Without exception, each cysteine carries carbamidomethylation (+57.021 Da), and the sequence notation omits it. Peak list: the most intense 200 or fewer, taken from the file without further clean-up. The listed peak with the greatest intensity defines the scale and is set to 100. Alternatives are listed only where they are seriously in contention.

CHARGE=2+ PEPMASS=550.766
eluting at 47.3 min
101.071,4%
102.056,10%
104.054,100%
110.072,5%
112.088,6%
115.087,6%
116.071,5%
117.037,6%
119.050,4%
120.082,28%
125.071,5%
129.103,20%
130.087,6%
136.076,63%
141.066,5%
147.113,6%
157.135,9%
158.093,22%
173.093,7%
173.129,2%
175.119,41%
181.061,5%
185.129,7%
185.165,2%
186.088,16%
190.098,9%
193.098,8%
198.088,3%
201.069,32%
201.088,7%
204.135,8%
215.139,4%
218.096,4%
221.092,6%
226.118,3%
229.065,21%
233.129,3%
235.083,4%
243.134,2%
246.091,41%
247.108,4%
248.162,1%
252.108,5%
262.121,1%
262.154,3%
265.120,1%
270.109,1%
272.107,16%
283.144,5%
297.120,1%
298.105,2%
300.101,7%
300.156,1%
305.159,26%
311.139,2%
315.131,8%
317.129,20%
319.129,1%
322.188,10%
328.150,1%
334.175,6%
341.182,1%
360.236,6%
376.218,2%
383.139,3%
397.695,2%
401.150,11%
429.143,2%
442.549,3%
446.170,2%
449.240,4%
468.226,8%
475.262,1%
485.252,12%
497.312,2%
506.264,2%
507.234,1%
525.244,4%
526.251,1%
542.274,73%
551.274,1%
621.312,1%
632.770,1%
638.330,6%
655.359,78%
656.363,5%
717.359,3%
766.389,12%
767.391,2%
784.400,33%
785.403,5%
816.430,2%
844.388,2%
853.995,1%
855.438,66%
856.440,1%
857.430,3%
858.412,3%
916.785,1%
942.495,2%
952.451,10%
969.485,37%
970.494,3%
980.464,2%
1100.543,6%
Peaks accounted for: y1 +R = 175.119; y2 +F = 322.188; y3 +Y = 485.252; y4 +G = 542.274; y5 +L = 655.359; y6 +E = 784.400; y7 +A = 855.438; y8 +N = 969.485; b2 +MN = 246.091; b3 +A = 317.129; b4 +E = 446.170; y1-NH3 = 158.093; y2-NH3 = 305.159; y3-NH3 = 468.226; y4-NH3 = 525.244; y5-NH3 = 638.330; y6-H2O = 766.389; y8-NH3 = 952.451; b2-NH3 = 229.065; b3-NH3 = 300.101; b4-NH3 = 429.143; a2 = 218.096; int. AE-CO = 173.093; int. NA = 186.088; int. GY-CO = 193.098; int. AE = 201.088; int. EL-CO = 215.139; int. GY = 221.092; int. EL = 243.134; int. YF-CO = 283.144; int. NAE-H2O = 297.120; int. ELG = 300.156; int. YF = 311.139; int. NAE = 315.131; int. LGY = 334.175; Imm-E = 102.056; Imm-M = 104.054; Imm-R-NH3 = 112.088; Imm-F = 120.082; Imm-Y = 136.076; y4-NH3 M+1 = 526.251; y5 M+1 = 656.363; y6-H2O M+1 = 767.391; y6 M+1 = 785.403; y7 M+1 = 856.440; y8 M+1 = 970.494
ID: MNAELGYFR, very high, 99%
Elemental formula: C49H73N13O14S; Explained intensity: 76%; Backbone bonds with an ion: 8 of 8; Observed mass: 1099.517 Da; Order not shown by the fragments: none

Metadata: Conditions of this sample: material: cell pellet. Enzyme: trypsin. Instrument: Q Exactive.